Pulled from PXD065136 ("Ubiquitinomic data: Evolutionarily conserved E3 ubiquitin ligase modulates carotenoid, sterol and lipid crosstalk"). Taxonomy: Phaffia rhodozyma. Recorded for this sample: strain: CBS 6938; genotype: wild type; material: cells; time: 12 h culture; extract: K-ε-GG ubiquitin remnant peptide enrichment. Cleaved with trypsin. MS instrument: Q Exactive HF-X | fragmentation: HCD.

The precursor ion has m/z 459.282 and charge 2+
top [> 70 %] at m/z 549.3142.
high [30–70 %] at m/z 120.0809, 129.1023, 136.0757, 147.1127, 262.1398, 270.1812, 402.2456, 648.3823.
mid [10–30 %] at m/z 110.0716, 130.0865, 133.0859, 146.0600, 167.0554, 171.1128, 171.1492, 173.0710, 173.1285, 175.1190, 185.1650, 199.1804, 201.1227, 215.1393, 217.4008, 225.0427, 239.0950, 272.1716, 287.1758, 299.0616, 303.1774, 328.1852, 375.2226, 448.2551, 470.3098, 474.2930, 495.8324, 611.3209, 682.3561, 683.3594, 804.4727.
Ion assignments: 120.0809 (imm(F)) | 171.1128 (b2) | 175.1190 (y1) | 270.1812 (b3) | 303.1774 (y3) | 402.2456 (y4) | 549.3142 (y5) | 648.3823 (y6) | 804.4727 (y8)
Peptide matches: {"LGVVFVAGR": "99%"}
Modified residues: none; Bond coverage: 7 of 8; Protein match: Exosomal 3'-5' exoribonuclease complex, subunit Rrp44/Dis3 (A0A0F7SED1); Location: 876-884; Residues whose order the peaks leave open: A7-G8